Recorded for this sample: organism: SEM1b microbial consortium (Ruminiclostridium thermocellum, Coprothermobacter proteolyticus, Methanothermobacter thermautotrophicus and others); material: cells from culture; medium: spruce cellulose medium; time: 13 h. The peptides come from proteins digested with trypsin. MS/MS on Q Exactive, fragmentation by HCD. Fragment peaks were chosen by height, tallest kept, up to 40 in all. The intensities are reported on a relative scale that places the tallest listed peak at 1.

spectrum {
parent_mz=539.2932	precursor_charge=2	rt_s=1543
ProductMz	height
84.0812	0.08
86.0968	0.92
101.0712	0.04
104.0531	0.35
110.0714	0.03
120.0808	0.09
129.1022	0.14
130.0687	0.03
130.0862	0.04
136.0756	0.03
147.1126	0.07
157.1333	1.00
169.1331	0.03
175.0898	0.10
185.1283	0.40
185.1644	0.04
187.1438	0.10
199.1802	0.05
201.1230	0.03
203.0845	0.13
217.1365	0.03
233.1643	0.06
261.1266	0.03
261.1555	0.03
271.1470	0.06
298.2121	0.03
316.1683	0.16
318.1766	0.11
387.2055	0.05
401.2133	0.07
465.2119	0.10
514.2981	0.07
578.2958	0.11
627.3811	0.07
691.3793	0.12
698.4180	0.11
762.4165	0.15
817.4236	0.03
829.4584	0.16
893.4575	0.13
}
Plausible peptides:
* AIMALLM(ox)GNK | near certain
Formula: C46H84N12O13S2 | Calculated mass: 1076.5722 Da | Share of listed intensity explained: 89% | Backbone bonds with an ion: 8 of 9 | From protein: Ornithine carbamoyltransferase (Cthe_1869, A3DGL1) | Residues: 298-307 | Protein's organism: Acetivibrio thermocellus
Fragment annotation:
- y1, 147.1126
- y2, 261.1555
- y3, 318.1766
- y4, 465.2119
- y5, 578.2958
- y6, 691.3793
- y7, 762.4165
- y8, 893.4575
- b2, 185.1283
- b3, 316.1683
- b4, 387.2055
- b8, 817.4236
- y1-H2O, 129.1022
- y1-NH3, 130.0862
- y4-CH4SO, 401.2133
- y5-CH4SO, 514.2981
- y6-CH4SO, 627.3811
- y7-CH4SO, 698.4180
- y8-CH4SO, 829.4584
- a2, 157.1333
- MA-CO internal, 175.0898
- MA internal, 203.0845
- LM(ox) internal, 261.1266
- ALL internal, 298.2121
- Imm-K-NH3, 84.0812
- Imm-L/I, 86.0968
- Imm-M, 104.0531